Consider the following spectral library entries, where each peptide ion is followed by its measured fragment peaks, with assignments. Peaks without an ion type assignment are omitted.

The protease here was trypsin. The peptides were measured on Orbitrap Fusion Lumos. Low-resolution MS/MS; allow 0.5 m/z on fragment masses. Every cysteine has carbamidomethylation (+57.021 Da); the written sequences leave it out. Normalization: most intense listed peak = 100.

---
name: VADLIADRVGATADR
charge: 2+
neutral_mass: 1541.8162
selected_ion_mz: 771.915
ms2:
- [175.1, 18, "y1"]
- [286.2, 11, "b3"]
- [371.2, 6, "a4"]
- [399.3, 8, "b4"]
- [423.4, 48, "y8++"]
- [512.3, 4, "b5"]
- [590.3, 7, "y6"]
- [629.6, 100, "y12++"]
- [671.4, 6, "y7-H2O"]
- [687.1, 8, "y13++"]
- [689.3, 10, "y7"]
- [763.1, 30, "p-H2O++"]
- [828.5, 5, "y8-NH3"]
- [845.5, 5, "y8"]
- [854.5, 5, "b8"]
- [942.5, 4, "y9-H2O"]
- [943.5, 12, "y9-NH3"]
- [953.6, 5, "b9"]
- [960.6, 4, "y9"]
- [1014.6, 32, "y10-NH3"]
- [1081.7, 4, "b11"]
- [1127.6, 16, "y11-NH3"]
- [1182.7, 4, "b12"]
- [1240.8, 5, "y12-NH3"]
- [1253.8, 3, "b13"]
- [1355.8, 7, "y13-NH3"]
- [1368.8, 67, "b14"]
- [1426.8, 4, "y14-NH3"]
Reliability: firm, 99%

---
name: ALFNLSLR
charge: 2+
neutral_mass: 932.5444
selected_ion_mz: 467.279
ms2:
- [157.1, 17, "a2 or y1-H2O"]
- [175.1, 4, "y1"]
- [185.1, 6, "b2"]
- [288.2, 2, "y2"]
- [375.3, 21, "y3"]
- [488.3, 20, "y4"]
- [585.4, 6, "y5-NH3"]
- [602.4, 42, "y5"]
- [732.5, 7, "y6-NH3"]
- [749.5, 100, "y6"]
- [862.7, 3, "y7"]
Reliability: firm, 99%

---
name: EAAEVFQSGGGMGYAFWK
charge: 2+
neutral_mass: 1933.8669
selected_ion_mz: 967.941
ms2:
- [201.1, 19, "b2"]
- [254.1, 9, "b3-H2O"]
- [272.1, 17, "b3"]
- [333.2, 17, "y2"]
- [383.2, 16, "b4-H2O"]
- [401.2, 25, "b4"]
- [462.3, 9, "y3-H2O"]
- [480.3, 21, "y3"]
- [482.2, 15, "b5-H2O"]
- [500.3, 14, "b5"]
- [551.3, 22, "y4"]
- [644.9, 9, "y12++"]
- [714.4, 23, "y5"]
- [771.4, 22, "y6"]
- [775.4, 8, "b7"]
- [902.5, 15, "y7"]
- [1073.6, 56, "y10"]
- [1160.6, 100, "y11"]
- [1271.7, 46, "y12-NH3"]
- [1288.7, 40, "y12"]
- [1435.8, 85, "y13"]
- [1534.8, 16, "y14"]
Reliability: firm, 99%

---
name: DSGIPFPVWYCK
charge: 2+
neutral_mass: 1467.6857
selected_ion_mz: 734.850
ms2:
- [242.1, 18, "b3-H2O"]
- [260.1, 12, "b3"]
- [307.2, 3, "y2"]
- [345.1, 13, "a4"]
- [373.1, 5, "b4"]
- [656.3, 15, "y4"]
- [852.5, 57, "y6"]
- [1096.6, 100, "y8"]
Reliability: firm, 99%

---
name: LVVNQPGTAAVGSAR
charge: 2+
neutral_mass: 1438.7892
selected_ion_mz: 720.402
ms2:
- [185.3, 4, "a2"]
- [213.2, 7, "b2"]
- [312.3, 4, "b3"]
- [390.3, 4, "y4"]
- [426.3, 4, "b4"]
- [554.4, 7, "b5"]
- [560.5, 7, "y6"]
- [714.4, 5, "y8-H2O"]
- [789.6, 9, "y9"]
- [886.5, 100, "y10"]
- [997.6, 5, "y11-NH3"]
- [1014.6, 20, "y11"]
- [1015.5, 8, "y11 iso1"]
- [1111.6, 5, "y12-NH3"]
- [1128.6, 16, "y12"]
- [1227.8, 9, "y13"]
Reliability: firm, 99%

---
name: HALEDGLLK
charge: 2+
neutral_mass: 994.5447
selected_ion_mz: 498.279
ms2:
- [209.2, 42, "b2"]
- [260.2, 21, "y2"]
- [430.3, 28, "y4"]
- [451.3, 22, "b4"]
- [489.5, 53, "p-H2O++"]
- [528.4, 16, "y5-NH3"]
- [566.4, 23, "b5"]
- [623.3, 47, "b6"]
- [674.4, 30, "y6"]
- [736.4, 80, "b7"]
- [787.5, 100, "y7"]
- [849.5, 34, "b8"]
- [858.6, 78, "y8"]
Reliability: firm, 99%